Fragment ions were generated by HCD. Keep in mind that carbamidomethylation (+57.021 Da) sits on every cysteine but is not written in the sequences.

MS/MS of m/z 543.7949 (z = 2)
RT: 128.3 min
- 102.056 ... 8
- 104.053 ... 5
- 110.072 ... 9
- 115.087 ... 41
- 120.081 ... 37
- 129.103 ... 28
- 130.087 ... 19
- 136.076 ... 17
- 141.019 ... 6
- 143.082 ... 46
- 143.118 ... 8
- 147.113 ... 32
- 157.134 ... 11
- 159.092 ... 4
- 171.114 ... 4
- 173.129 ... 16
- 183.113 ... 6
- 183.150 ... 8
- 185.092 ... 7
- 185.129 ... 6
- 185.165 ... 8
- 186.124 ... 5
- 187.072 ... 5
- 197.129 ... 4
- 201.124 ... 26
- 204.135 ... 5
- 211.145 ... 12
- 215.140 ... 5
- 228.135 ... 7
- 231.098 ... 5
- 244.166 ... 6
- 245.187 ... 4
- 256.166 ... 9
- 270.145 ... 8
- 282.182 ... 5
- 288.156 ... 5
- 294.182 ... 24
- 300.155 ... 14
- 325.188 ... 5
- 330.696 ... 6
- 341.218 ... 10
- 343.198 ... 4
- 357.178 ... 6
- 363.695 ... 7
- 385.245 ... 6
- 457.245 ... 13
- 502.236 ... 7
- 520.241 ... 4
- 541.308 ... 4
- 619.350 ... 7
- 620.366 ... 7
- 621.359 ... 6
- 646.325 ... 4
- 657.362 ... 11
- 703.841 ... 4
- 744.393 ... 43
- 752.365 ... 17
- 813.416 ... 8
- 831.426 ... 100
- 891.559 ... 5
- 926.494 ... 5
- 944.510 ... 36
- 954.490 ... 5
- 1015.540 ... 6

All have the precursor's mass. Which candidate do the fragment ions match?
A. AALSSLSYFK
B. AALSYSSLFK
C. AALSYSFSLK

AALSSLSYFK (A).

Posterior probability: 99%
Matched peaks: {"a(2)": 115.087, "Imm-F": 120.081, "y(1)-H2O": 129.103, "y(1)-NH3": 130.087, "Imm-Y": 136.076, "b(2)": 143.082, "y(1)": 147.113, "int. AL-CO": 157.134, "int. LS-CO": 173.129, "int. LS-H2O": 183.113, "int. AL": 185.129, "int. LS": 201.124, "b(3)": 256.166, "int. LSS-H2O": 270.145, "int. LSS": 288.156, "y(2)": 294.182, "b(4)-H2O": 325.188, "b(4)": 343.198, "y(6)-H2O++": 363.695, "y(3)": 457.245, "y(5)": 657.362, "y(6)": 744.393, "y(7)-H2O": 813.416, "y(7)": 831.426, "y(8)-H2O": 926.494, "y(8)": 944.510, "y(9)": 1015.540}